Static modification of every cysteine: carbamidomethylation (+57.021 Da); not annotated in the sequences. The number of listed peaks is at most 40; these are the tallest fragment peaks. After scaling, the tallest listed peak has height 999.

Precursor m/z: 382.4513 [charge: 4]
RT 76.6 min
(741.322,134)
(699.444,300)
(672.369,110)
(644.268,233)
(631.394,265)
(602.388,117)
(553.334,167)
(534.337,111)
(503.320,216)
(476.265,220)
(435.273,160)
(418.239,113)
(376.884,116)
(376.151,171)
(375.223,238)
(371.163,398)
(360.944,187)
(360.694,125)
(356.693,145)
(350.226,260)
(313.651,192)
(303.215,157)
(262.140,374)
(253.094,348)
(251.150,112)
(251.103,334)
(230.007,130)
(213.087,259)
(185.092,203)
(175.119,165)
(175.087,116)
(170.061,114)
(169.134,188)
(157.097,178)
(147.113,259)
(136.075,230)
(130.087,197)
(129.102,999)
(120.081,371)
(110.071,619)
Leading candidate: SPDYLHDPVKIDK - very high, 99%
Modified residues: none
Chemical formula: C69H107N17O22
Calculated monoisotopic mass: 1525.7777 Da
Error: -1.0 ppm
Share of listed intensity explained: 56%
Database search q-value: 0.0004
Protein: D-lactate dehydrogenase [cytochrome] 1, mitochondrial (DLD1, P32891)
Residues whose order the peaks leave open: D3-L5, H6-D7
Peak labels:
imm(H): 110.071
y1-H2O: 129.102
y1-NH3: 130.087
imm(Y): 136.075
y1: 147.113
a2: 157.097
b2: 185.092
y2: 262.140
y6^2: 350.226
y12^4: 360.694
y12^4 isotope: 360.944
y3: 375.223
int PDY: 376.151
y8^2: 476.265
y4: 503.320
int PVKID: 553.334
y5: 602.388
y6: 699.444
int PDYLHD: 741.322

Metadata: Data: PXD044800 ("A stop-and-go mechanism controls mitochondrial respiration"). The material is from Saccharomyces cerevisiae. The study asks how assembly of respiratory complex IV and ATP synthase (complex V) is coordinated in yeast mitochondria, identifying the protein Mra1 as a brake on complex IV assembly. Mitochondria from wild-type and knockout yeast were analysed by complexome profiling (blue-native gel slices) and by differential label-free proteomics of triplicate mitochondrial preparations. Conditions of this sample: material: mitochondria. Peptides were generated by digestion with trypsin. Instrument for these spectra: Orbitrap Exploris 480.